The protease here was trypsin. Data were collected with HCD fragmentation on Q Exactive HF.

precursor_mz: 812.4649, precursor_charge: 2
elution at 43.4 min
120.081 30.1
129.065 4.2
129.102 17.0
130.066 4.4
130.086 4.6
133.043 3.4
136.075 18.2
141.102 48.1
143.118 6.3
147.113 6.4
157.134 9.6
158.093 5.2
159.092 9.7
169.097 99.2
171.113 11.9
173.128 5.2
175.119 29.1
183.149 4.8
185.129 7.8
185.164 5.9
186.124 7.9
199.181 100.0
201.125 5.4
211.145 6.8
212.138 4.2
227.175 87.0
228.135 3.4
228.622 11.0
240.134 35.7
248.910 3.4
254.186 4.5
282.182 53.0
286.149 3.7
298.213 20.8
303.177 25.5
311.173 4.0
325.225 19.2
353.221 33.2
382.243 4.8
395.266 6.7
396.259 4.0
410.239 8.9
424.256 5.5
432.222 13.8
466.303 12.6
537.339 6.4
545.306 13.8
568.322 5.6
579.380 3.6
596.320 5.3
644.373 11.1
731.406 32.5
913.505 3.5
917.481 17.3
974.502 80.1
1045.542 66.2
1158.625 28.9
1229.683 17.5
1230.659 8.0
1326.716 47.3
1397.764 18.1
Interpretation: IIAPALAGWSVLEQR [firm, 99%]
Modified residues: none; Chemical formula: C75H122N20O20; Theoretical neutral mass: 1622.9144 Da; Backbone bonds with an ion: 13 of 14
Interpreted peaks: 199.18 [a2], 169.10 [AP internal], 227.18 [b2], 974.50 [y8], 1045.54 [y9], 282.18 [IAP internal], 141.10 [AP-CO internal], 1326.72 [y12], 240.13 [APA internal], 353.22 [IAPA internal], 731.41 [y6], 175.12 [y1], 1158.63 [y10], 303.18 [y2], 298.21 [b3], 1397.76 [y13], 917.48 [y7], 432.22 [y3], 545.31 [y4], 466.30 [b5], 644.37 [y5], 159.09 [W immonium], 157.13 [IA-CO internal], 410.24 [PALAG internal], 185.13 [IA internal], 395.27 [b4], 596.32 [PALAGW internal], 158.09 [y1-NH3], 129.07 [AG internal], 286.15 [y2-NH3]